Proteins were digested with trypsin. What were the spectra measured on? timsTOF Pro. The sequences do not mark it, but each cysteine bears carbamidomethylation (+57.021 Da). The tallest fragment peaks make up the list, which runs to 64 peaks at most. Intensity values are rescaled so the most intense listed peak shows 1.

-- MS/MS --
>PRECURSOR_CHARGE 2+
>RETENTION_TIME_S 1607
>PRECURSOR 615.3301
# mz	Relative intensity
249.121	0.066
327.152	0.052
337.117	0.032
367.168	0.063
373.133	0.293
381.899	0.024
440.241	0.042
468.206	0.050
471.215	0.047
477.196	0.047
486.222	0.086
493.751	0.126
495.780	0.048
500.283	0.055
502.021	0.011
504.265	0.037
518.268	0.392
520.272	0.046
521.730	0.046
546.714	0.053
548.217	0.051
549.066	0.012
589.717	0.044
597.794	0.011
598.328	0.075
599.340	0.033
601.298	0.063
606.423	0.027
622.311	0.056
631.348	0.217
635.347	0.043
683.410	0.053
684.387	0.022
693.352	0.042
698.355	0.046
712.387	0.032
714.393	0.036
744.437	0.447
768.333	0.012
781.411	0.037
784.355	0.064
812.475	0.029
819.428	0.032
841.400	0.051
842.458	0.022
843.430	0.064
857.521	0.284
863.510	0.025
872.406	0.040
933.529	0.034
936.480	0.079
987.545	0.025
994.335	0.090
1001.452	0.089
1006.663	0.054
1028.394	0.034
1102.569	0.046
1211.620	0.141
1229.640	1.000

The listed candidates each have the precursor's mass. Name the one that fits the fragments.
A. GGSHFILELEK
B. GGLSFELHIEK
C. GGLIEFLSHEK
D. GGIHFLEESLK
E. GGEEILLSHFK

The answer is E, GGEEILLSHFK.

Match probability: 0.99
Fragment assignments: {"b4": 373.133, "b5-H2O": 468.206, "b5": 486.222, "y4": 518.268, "y5": 631.348, "a7": 684.387, "b7": 712.387, "y6": 744.437, "b8-H2O": 781.411, "y7": 857.521, "b9": 936.480, "precursor": 1229.640}